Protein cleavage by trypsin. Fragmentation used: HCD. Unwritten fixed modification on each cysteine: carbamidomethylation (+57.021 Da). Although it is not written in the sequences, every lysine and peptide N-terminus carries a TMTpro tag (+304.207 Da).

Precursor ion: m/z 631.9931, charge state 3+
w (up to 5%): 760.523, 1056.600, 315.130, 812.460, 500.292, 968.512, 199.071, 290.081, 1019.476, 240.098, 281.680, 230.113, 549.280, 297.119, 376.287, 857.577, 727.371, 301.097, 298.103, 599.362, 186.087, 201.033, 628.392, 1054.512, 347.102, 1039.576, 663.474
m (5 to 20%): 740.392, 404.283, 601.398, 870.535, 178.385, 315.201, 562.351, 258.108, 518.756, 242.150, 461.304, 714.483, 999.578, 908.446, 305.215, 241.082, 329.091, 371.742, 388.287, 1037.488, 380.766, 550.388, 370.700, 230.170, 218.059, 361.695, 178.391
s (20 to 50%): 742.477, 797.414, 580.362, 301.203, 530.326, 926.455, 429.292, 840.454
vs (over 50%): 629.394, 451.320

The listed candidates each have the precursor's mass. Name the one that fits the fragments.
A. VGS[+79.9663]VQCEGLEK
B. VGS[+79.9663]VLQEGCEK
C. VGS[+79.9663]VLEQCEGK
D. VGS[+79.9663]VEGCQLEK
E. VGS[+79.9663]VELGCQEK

B; VGS[+79.9663]VLQEGCEK. b and y ions matched: 6 for A, 12 for B, 7 for C, 5 for D and 5 for E.

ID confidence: confident, 99%
Peak identities: int(GC) = 218.059; int(QE-CO) = 230.113; int(QE-H2O) = 240.098; int(LQ) = 242.150; int(QE) = 258.108; y(2)-H2O++ = 281.680; int(CE) = 290.081; int(QEG-H2O) = 297.119; cleaved tag = 305.215; int(QEG) = 315.130; int(EGC-H2O) = 329.091; int(EGC) = 347.102; y(3)-H2O++ = 361.695; y(3)++ = 370.700; a(1)+ = 376.287; b(1)+ = 404.283; y(1)+ = 451.320; b(2)+ = 461.304; y(6)-H2O++ = 518.756; b(3)-H3PO4+ = 530.326; y(2)-H2O+ = 562.351; y(2)+ = 580.362; b(4)-H3PO4+ = 629.394; b(4)+ = 727.371; y(3)+ = 740.392; b(5)-H3PO4+ = 742.477; y(4)+ = 797.414; a(5)+ = 812.460; b(5)+ = 840.454; b(6)-H3PO4+ = 870.535; y(5)-H2O+ = 908.446; y(5)+ = 926.455; b(6)+ = 968.512; b(7)-H3PO4+ = 999.578; y(6)-NH3+ = 1037.488; y(6)+ = 1054.512; b(8)-H3PO4+ = 1056.600